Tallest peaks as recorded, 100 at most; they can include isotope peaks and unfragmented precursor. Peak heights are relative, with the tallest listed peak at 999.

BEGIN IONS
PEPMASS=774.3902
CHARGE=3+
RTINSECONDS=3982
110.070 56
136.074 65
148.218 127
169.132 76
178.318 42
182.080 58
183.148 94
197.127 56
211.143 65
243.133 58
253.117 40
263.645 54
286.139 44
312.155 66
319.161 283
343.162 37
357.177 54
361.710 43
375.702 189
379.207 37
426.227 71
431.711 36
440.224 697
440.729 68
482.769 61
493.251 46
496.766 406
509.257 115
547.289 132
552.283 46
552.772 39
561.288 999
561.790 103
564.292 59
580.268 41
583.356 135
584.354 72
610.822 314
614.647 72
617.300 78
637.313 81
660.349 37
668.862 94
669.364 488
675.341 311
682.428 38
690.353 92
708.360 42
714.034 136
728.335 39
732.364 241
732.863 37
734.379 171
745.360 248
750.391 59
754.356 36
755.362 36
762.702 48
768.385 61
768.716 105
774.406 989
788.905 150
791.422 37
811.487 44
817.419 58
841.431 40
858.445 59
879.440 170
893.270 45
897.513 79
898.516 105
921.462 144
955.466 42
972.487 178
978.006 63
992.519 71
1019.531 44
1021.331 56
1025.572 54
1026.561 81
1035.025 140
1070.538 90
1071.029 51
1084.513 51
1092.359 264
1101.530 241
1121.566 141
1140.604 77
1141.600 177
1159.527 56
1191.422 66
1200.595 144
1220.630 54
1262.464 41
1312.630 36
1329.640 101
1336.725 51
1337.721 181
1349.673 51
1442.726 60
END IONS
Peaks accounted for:
ion	m/z
y1 +Y	182.080
y2 +A	253.117
y5 +HLN	617.300
y7 +GA	745.360
y8 +L	858.445
y9 +N	972.487
y10 +E	1101.530
y11 +V	1200.595
y12 +E	1329.640
y13 +L	1442.726
b4	509.257
b5 +Q	637.313
b5++	319.161
b6 +L	750.391
b6++	375.702
b7 +E	879.440
b7++	440.224
b8 +L	992.519
b8++	496.766
b9 +E	1121.566
b9++	561.288
b10 +V	1220.630
b10++	610.822
b11 +E	1349.673
b11++	675.341
b12++ +N	732.364
b13++ +L	788.905
b14++ +G	817.419
b16++ +AH	921.462
b17++ +L	978.006
b18++ +N	1035.025
b19++ +A	1070.538
y7-NH3	728.335
y9-NH3	955.466
y10-NH3	1084.513
b7-NH3++	431.711
b9-H2O++	552.283
b9-NH3++	552.772
parent-H2O+++	768.385
parent-NH3+++	768.716
internal LE	243.133
internal VEN	343.162
internal ENL	357.177
internal HQL	379.207
immonium H	110.070
immonium Y	136.074
b7++ iso1	440.729
b9++ iso1	561.790
b12++ iso1	732.863
Leading candidate: RSQHQLELEVENLGAHLNAY (99%)
Calculated monoisotopic mass: 2320.1560 Da
Precursor error: -3.1 ppm
Explained intensity: 57%
Bonds covered: 16 of 19
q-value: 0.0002
Neutral mass: 2320.149 Da
Specificity: one end was not made by the enzyme

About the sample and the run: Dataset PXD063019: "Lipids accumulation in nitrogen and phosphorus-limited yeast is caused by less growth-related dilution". Species listed for the study: Yarrowia lipolytica and Rhodotorula toruloides. Conditions of this sample: strain: IFO0880; material: cells; method: label-free data-dependent acquisition, Orbitrap Fusion Lumos. The protease used was trypsin. Fragmentation type: HCD.